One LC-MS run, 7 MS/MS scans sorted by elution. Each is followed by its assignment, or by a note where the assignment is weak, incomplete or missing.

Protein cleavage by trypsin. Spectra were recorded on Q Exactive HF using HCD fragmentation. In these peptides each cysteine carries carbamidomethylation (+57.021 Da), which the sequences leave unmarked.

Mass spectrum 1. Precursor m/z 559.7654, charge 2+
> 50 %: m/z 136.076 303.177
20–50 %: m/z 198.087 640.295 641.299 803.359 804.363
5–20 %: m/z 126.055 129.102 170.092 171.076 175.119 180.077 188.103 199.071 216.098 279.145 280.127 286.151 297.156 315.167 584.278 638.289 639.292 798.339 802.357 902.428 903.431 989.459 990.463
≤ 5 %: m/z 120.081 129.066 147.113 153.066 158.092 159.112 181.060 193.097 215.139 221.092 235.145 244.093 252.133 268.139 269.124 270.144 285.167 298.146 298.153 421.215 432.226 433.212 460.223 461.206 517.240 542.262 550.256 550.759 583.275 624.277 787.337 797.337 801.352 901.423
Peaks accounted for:
  136.08 imm. Y
  303.18 y2
  804.36 y6 M+3
  641.30 y5 M+3
  198.09 b2-H2O
  803.36 y6 M+2
  640.30 y5 M+2
  297.16 b3-H2O
  175.12 y1
  216.10 b2
  188.10 a2
  639.29 y5 M+1
  286.15 y2-NH3
  315.17 b3
  802.36 y6 M+1
  638.29 y5
  199.07 b2-NH3
  221.09 int YG
  193.10 int YG-CO
  158.09 y1-NH3
  285.17 y2-H2O
  801.35 y6
  460.22 b4-H2O
  461.21 b4-NH3
  517.24 b5-H2O
  244.09 int DQ
Match: QSVYGYDQR as its M+3 isotope
Assignment confidence: near certain
Mods: none
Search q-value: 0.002
Measured neutral mass: 1117.516 Da (M+3 peak)

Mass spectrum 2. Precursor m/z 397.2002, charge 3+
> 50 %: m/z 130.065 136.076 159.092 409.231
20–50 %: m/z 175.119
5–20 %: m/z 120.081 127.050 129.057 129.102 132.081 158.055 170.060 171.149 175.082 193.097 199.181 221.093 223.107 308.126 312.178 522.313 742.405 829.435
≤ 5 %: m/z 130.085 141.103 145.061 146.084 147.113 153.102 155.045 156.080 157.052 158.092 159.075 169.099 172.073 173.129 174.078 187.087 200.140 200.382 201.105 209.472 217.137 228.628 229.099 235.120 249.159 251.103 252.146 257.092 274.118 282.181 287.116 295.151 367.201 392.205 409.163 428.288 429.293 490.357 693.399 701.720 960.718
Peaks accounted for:
  159.09 imm. W
  136.08 imm. Y
  409.23 y3
  175.12 y1
  193.10 int GY-CO
  127.05 int SG-H2O
  522.31 y4
  308.13 int SGY
  312.18 y2
  221.09 int GY
  742.41 y6
  829.44 y7
  392.21 y3-NH3
  235.12 int PH
  172.07 b2
  295.15 y2-NH3
  155.05 b2-NH3
  158.09 y1-NH3
  274.12 int WS
  145.06 int SG
Match: GNWSGYLPHR as its M+3 isotope
Assignment confidence: near certain
Mods: none
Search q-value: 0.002
Measured neutral mass: 1188.579 Da (M+3 peak)

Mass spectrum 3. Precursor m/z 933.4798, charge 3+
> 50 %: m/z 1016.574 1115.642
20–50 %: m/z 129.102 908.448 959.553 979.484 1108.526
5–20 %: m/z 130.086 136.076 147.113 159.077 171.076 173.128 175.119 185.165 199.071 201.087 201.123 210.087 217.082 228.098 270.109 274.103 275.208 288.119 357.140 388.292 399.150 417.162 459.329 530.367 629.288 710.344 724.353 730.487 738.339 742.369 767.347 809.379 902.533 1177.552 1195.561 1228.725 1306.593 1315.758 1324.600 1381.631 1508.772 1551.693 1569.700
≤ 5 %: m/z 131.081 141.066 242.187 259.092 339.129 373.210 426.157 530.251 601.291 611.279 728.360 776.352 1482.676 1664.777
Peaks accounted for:
  1016.57 y11
  1115.64 y12
  908.45 b9
  1108.53 b11
  129.10 y1-H2O
  979.48 b10
  959.55 y10
  1551.69 b16-H2O
  809.38 b8
  530.37 y5
  147.11 y1
  730.49 y7
  1195.56 b12
  1324.60 b13
  275.21 y2
  173.13 int SI-CO
  459.33 y4
  270.11 b3-H2O
  1228.73 y13
  217.08 int ES
  1381.63 b14
  738.34 b7
  274.10 int SEG
  417.16 b4
  1315.76 y14
  388.29 y3
  201.12 int SI
  1569.70 b16
  1177.55 b12-H2O
  902.53 y9
  159.08 b2
  201.09 int AE
  710.34 a7
  1306.59 b13-H2O
  399.15 b4-H2O
  288.12 b3
  199.07 int ES-H2O
  130.09 y1-NH3
  776.35 b16-H2O(2+)
  141.07 b2-H2O
  242.19 int LK
  131.08 a2
  1482.68 b15
  530.25 b5
  1664.78 b17-H2O
  259.09 int EE
Match: GTEEIAHAVAESEGTSIVGGGDSIAALKK as its M+1 isotope
Assignment confidence: near certain
Mods: none
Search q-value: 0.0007
Measured neutral mass: 2797.418 Da (M+1 peak)

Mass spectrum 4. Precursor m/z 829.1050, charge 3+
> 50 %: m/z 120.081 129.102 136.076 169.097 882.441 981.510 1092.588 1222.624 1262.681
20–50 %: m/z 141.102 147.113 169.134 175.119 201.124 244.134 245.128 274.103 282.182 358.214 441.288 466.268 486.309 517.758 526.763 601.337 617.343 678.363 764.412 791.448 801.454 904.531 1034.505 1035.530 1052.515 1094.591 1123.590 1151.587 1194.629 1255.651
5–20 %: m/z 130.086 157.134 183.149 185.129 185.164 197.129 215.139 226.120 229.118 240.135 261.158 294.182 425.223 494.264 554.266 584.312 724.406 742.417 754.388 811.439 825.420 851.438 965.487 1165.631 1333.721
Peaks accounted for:
  120.08 imm. F
  882.44 y8
  169.10 int AP
  1222.62 b11
  981.51 y9
  129.10 y1-H2O
  136.08 imm. Y
  1262.68 y12
  1052.52 b9
  141.10 int AP-CO
  1194.63 a11
  282.18 int PAI
  1034.51 b9-H2O
  1151.59 b10
  147.11 y1
  764.41 b6
  1123.59 a10
  1094.59 y10
  617.34 b5
  517.76 b9-H2O(2+)
  201.12 int SL
  526.76 b9(2+)
  240.14 int APA
  425.22 y3
  157.13 int AI-CO
  825.42 y7
  851.44 b7
  754.39 y6
  294.18 y2
  1165.63 y11
  965.49 b8
  130.09 y1-NH3
  554.27 y4
  261.16 int LF
  185.13 int AI
  1333.72 y13
Match: SRPYLFSNSVAPAIVGASLEMFK as its M+1 isotope
Assignment confidence: near certain
Mods: none
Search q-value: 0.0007
Measured neutral mass: 2484.293 Da (M+1 peak)

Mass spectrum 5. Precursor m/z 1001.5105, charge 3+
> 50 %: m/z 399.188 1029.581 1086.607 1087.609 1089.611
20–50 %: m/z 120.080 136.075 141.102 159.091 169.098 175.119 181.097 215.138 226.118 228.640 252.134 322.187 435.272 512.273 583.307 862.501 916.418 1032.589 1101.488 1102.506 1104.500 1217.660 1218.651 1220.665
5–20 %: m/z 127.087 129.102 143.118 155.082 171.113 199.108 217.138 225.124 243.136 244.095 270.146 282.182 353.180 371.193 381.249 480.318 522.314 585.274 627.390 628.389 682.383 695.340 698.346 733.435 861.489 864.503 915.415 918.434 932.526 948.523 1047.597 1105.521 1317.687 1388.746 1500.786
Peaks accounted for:
  399.19 int PTAE
  1087.61 y11 M+1
  1086.61 y11
  1029.58 y10
  175.12 y1
  159.09 imm. W
  1101.49 b10
  1217.66 y12
  252.13 int PTA-H2O
  583.31 int PTAEIA
  215.14 a2
  512.27 int PTAEI
  322.19 y2
  120.08 imm. F
  226.12 int GPA
  435.27 y3
  916.42 b9 M+1
  861.49 y8
  371.19 b4
  353.18 b4-H2O
  270.15 int PTA
  695.34 b7-H2O
  243.14 b2
  244.10 int GAD
  733.44 y6
  932.53 y9
  225.12 b2-H2O
  915.42 b9
Match: ELGADQVMAWPTAEIAVMGPAGAANIIFR as its M+3 isotope
Assignment confidence: very likely
Mods: none
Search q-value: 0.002
Measured neutral mass: 3001.510 Da (M+3 peak)

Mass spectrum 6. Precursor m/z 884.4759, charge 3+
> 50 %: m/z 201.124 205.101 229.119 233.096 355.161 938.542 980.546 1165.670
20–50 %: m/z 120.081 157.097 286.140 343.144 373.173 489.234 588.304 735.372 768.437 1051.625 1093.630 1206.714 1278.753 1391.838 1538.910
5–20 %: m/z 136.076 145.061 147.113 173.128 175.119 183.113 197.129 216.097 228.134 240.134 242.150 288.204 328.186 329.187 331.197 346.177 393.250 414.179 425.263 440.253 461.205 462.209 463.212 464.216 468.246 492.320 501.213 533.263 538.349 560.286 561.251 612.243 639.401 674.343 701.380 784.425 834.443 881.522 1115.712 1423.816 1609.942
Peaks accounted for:
  201.12 a2
  938.54 y8
  229.12 b2
  355.16 b4-H2O
  1165.67 y10
  1278.75 y11
  120.08 imm. F
  373.17 b4
  286.14 b3
  1051.63 y9
  1391.84 y12
  768.44 y6
  1538.91 y13
  639.40 y5
  175.12 y1
  468.25 b5-H2O
  425.26 y3
  242.15 int IQ
  881.52 y7
  288.20 y2
  1609.94 y14
  228.13 int LN
  216.10 int QS
  538.35 y4
  145.06 int GS
Match: DLGSIQSPENAFLLNLGLETLHLR as its M+1 isotope
Assignment confidence: likely
Alternatives: DLGSIQSPEN(deam)AFLLNLGLETLHLR [long shot]; DLGSIQ(deam)SPENAFLLNLGLETLHLR [long shot]
Deamidation and a 13C precursor both add about 1 Da.
Measured neutral mass: 2650.406 Da (M+1 peak)

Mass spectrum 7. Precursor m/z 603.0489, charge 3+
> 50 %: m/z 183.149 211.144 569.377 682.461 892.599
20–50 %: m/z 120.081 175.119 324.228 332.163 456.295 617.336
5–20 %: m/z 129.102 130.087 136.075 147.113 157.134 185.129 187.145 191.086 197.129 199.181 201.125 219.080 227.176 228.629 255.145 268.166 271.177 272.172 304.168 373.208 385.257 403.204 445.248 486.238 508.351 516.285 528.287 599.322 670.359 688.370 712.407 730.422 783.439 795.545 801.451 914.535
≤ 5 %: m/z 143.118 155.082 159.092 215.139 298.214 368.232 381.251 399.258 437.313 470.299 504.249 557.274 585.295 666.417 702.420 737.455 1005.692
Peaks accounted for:
  892.60 y8
  183.15 int LP-CO
  211.14 int LP
  569.38 y5
  682.46 y6
  456.30 y4
  332.16 b3
  175.12 y1
  617.34 b6
  324.23 int LPL
  272.17 y2
  255.15 y2-NH3
  385.26 y3
  219.08 b2
  599.32 b6-H2O
  801.45 b8
  730.42 b7
  795.55 y7
  783.44 b8-H2O
  227.18 int LL
  157.13 int AL-CO
  199.18 int LL-CO
  508.35 int PLLLA
  712.41 b7-H2O
  268.17 b3-CH4SO
  187.15 int LT-CO
  185.13 int AL
  191.09 a2
  445.25 b4
  528.29 b5-H2O
  914.54 b9
  304.17 a3
  197.13 int LT-H2O
  215.14 int LT
  1005.69 y9
  702.42 a7
  737.46 b8-CH4SO
  399.26 int ALLT
  381.25 b4-CH4SO
  437.31 int LPLL
  155.08 b2-CH4SO
  368.23 y3-NH3
  666.42 b7-CH4SO
  298.21 int ALL
Match: M(ox)ALLTALALPLLLALPR as its M+1 isotope
Assignment confidence: near certain
Mods: oxidation on M1
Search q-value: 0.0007
Measured neutral mass: 1806.125 Da (M+1 peak)